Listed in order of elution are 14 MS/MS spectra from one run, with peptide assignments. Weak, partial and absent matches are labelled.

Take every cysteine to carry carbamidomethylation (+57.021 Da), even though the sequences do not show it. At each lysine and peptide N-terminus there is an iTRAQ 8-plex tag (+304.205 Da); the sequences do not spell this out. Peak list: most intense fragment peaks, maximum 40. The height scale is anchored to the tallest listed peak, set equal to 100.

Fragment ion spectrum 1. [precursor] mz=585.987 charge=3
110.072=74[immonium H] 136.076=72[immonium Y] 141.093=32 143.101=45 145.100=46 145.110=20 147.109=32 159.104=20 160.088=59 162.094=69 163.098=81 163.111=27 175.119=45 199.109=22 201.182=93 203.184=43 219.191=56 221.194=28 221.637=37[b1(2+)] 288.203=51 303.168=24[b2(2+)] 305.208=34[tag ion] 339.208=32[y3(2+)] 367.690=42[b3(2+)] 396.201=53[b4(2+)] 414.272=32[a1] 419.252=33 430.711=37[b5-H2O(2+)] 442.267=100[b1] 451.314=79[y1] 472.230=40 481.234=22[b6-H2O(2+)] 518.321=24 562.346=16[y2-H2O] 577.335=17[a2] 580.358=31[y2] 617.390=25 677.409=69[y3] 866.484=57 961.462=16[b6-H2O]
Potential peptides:
1) HYEGSTVPEK at M+1	0.99
PTMs: only the fixed ones; Theoretical neutral mass: 1753.9460 Da; Intensity explained: 45%

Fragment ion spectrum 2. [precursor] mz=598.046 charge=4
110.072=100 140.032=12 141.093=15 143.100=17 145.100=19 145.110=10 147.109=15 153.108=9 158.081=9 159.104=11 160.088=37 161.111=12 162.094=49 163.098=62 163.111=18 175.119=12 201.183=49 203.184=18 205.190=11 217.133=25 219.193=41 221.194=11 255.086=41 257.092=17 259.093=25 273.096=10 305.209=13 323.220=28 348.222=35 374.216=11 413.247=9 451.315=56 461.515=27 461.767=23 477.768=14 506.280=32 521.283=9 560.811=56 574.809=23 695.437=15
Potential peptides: not identified

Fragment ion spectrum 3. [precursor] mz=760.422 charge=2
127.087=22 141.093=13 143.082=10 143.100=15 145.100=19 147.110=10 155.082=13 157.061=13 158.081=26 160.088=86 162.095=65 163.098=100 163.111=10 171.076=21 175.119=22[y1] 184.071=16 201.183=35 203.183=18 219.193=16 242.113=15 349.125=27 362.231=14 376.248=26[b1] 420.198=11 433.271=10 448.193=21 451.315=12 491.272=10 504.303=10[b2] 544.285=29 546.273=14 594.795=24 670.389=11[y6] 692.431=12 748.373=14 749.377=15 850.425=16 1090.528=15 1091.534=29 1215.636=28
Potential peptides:
1) AQASSTPLSPTR	0.70
2) anything else	0.30

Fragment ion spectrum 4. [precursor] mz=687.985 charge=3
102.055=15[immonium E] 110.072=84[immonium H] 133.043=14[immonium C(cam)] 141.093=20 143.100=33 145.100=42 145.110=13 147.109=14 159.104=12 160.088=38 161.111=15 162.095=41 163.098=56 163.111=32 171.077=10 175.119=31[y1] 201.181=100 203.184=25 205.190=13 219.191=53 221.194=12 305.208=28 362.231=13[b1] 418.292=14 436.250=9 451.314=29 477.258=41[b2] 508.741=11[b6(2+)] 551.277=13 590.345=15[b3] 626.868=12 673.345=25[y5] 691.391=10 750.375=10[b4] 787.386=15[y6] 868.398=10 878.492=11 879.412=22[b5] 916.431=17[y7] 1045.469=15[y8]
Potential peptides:
1) GDLCEHEENPCQLR at M+1	0.99
PTMs: only the fixed ones; Theoretical neutral mass: 2059.9358 Da; Intensity explained: 33%

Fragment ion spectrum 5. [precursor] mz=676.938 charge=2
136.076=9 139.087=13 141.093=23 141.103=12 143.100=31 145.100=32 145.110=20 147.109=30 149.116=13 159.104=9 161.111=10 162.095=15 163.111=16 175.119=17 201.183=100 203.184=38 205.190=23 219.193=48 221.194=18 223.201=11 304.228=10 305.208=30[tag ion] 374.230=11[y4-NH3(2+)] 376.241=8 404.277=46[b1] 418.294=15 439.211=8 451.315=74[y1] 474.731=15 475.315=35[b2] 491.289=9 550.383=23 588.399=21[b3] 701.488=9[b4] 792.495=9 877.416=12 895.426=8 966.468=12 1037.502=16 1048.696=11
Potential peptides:
1) VAILAEK at M+1	0.98
PTMs: only the fixed ones; Theoretical neutral mass: 1350.8696 Da; Intensity explained: 26%

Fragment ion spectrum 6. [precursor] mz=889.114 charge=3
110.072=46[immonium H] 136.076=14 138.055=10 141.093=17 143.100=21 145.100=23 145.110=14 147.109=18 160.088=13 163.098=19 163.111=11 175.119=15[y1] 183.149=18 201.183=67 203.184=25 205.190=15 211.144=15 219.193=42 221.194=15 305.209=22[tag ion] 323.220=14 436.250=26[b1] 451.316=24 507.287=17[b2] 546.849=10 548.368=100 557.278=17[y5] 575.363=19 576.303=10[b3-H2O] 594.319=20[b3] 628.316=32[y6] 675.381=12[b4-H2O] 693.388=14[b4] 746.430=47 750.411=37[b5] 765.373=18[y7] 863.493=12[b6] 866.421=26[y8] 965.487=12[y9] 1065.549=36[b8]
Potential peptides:
1) MASVGLSDIAMDTTVTHATSHGR at M+3	0.99
PTMs: only the fixed ones; Theoretical neutral mass: 2661.3157 Da; Intensity explained: 40%

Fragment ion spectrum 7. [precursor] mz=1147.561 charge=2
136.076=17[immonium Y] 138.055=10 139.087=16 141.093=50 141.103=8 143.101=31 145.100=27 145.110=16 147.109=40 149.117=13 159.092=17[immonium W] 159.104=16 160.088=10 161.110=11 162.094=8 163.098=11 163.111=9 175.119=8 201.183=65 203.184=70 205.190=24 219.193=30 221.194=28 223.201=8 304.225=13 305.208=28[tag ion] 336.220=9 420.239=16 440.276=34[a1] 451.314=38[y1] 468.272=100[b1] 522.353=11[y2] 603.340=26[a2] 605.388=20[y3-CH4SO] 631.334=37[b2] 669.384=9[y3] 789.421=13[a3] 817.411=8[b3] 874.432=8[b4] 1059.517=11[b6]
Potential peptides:
1) YYWGGQYTWDM[Oxidation]AK at M+1	0.99
PTMs: oxidation on M11; Theoretical neutral mass: 2292.1135 Da; Intensity explained: 41%

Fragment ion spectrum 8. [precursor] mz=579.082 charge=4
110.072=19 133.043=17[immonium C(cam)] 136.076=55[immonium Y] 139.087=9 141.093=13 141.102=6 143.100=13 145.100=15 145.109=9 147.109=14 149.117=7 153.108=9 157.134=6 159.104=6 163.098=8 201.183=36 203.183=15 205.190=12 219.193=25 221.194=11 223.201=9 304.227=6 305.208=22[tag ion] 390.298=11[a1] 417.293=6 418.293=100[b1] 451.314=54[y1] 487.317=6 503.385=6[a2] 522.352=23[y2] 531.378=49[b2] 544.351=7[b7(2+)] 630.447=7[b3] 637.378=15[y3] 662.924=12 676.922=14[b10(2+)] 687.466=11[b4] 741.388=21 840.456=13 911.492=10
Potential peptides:
1) LIVGLMRPPAYCDAK at M+1	0.99
PTMs: only the fixed ones; Theoretical neutral mass: 2311.3006 Da; Intensity explained: 55%

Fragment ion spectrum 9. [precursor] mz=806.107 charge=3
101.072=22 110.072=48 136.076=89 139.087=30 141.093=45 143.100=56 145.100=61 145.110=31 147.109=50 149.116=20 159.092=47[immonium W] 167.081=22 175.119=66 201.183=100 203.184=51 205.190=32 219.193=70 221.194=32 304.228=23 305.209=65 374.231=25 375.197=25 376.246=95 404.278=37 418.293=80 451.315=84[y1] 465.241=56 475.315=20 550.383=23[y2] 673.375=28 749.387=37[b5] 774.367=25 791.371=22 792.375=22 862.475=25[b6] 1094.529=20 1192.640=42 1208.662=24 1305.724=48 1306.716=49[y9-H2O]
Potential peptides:
1) GGCVALATGSAMGLWEVK at M+1	0.60
2) SQM[Oxidation]SPQGLRVRLRPGEER	0.10
3) anything else	0.30

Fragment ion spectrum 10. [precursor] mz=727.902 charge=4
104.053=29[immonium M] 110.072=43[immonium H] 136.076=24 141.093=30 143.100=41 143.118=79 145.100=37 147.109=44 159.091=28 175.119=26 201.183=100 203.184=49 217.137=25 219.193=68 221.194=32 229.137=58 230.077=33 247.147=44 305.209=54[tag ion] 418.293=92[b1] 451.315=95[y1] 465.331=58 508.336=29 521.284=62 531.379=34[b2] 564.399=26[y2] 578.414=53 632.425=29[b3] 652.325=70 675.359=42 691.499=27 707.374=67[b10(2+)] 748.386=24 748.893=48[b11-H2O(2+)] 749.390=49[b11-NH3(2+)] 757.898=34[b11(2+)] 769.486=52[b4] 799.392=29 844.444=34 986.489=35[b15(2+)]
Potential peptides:
1) IITHPNFN[Deamidated]GNTLDNDIM[Oxidation]LIK	0.65
2) IITHPNFNGN[Deamidated]TLDNDIM[Oxidation]LIK	0.10
3) IITHPN[Deamidated]FNGNTLDNDIM[Oxidation]LIK	0.10

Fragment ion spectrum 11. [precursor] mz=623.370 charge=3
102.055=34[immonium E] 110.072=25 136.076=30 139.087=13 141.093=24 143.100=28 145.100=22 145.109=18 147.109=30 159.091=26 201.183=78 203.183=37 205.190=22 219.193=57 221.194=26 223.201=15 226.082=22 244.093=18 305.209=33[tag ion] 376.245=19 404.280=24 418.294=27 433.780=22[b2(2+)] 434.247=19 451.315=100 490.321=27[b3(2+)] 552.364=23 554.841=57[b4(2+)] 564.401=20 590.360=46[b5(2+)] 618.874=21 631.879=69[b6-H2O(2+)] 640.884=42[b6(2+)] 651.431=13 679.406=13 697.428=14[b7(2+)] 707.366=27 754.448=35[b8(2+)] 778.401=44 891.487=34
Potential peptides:
1) EKLEATINELV at M+1	0.99
PTMs: only the fixed ones; Theoretical neutral mass: 1866.0924 Da; Intensity explained: 30%

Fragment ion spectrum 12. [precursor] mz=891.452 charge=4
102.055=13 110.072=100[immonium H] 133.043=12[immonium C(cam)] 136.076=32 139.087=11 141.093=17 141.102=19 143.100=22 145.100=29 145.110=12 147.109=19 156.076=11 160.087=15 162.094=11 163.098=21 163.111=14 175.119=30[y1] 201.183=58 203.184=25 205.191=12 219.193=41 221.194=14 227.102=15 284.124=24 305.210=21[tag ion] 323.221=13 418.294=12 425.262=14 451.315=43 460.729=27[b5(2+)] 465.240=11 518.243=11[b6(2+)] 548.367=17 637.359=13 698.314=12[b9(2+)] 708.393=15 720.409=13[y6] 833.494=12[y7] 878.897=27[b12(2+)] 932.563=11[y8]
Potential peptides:
1) SCRPN[Deamidated]DVTCVFDPVHTISHTVISLPTFR at M+2	0.75
2) anything else	0.25

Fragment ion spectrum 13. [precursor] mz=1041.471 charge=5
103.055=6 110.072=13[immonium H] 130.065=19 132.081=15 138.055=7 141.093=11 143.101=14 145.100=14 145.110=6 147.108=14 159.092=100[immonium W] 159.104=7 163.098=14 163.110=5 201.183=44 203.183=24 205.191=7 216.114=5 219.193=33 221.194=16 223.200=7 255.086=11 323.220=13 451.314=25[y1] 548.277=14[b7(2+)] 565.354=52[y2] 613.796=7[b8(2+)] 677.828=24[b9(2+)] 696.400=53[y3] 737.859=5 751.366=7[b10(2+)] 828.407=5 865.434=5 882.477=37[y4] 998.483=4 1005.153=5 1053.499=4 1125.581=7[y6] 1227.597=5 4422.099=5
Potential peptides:
1) FFTSHNGMQFSTWDNDNDKFEGNCAEQDGSGWWMNK at M+3	0.25
2) FFTSHNGMQFSTWDNDN[Deamidated]DKFEGNCAEQDGSGWWMNK at M+2	0.20
3) FFTSHNGMQFSTWDN[Deamidated]DNDKFEGNCAEQDGSGWWMNK at M+2	0.20
4) FFTSHNGMQFSTWDNDNDKFEGN[Deamidated]CAEQDGSGWWMNK at M+2	0.20
5) anything else	0.15

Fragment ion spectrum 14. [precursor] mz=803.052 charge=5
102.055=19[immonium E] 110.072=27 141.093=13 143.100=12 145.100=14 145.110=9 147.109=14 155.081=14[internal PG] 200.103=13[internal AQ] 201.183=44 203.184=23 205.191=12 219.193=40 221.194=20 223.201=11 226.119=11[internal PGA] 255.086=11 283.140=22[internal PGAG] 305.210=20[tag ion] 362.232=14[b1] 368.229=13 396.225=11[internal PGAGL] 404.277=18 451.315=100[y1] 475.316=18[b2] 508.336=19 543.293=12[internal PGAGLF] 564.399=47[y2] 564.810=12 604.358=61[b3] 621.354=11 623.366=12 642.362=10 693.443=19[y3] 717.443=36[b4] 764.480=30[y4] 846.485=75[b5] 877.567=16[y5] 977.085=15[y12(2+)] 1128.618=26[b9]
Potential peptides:
1) GLELEPGAGLFVAQAGGADPDKFQGVIAELK at M+1	0.90
PTMs: only the fixed ones; Theoretical neutral mass: 4009.2292 Da; Intensity explained: 63%

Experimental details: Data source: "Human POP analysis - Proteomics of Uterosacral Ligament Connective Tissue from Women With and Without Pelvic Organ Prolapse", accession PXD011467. The sample under study is from Homo sapiens. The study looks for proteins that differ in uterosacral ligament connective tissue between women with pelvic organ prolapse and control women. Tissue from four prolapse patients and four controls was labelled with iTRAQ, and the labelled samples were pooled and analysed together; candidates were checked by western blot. Cleaved with trypsin. MS instrument: Q Exactive.